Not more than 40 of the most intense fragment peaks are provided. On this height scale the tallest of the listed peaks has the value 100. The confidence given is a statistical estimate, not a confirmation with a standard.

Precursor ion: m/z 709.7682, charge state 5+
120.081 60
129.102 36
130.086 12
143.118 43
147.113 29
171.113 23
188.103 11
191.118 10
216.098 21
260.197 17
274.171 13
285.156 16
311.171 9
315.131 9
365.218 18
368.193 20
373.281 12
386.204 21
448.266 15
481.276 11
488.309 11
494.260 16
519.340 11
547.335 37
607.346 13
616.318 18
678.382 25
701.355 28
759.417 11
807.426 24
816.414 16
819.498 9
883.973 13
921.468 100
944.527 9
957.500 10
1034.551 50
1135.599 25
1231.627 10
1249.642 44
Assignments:
m/z 147.113: y1
m/z 260.197: y2
m/z 373.281: y3
m/z 488.309: y4
m/z 819.498: y7
m/z 883.973: y15++
m/z 957.500: y16++
m/z 448.266: b3
m/z 547.335: b4
m/z 274.171: b4++
m/z 759.417: b6
m/z 944.527: b8
m/z 816.414: b14++
m/z 129.102: y1-H2O
m/z 130.086: y1-NH3
m/z 519.340: a4
m/z 315.131: int NAE
m/z 120.081: immonium F
Match: RYKVPDGKPENEFAFNAEFKDKDFAIDIIK (very likely, 90%)
Chemical formula: C164H246N40O48
Matched intensity: 37%
Cleavages seen: 11 of 29
Species: Homo sapiens
Observed mass: 3543.805 Da

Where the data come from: The biological material was derived from Homo sapiens. The sample: clinical group: histologically normal; time: fetal; material: liver; extract: basic reversed-phase peptide fractionation; method: basic reversed-phase fractionation, LTQ Orbitrap Elite; fraction: 22. Protein digestion was performed with trypsin. Dissociation method: HCD.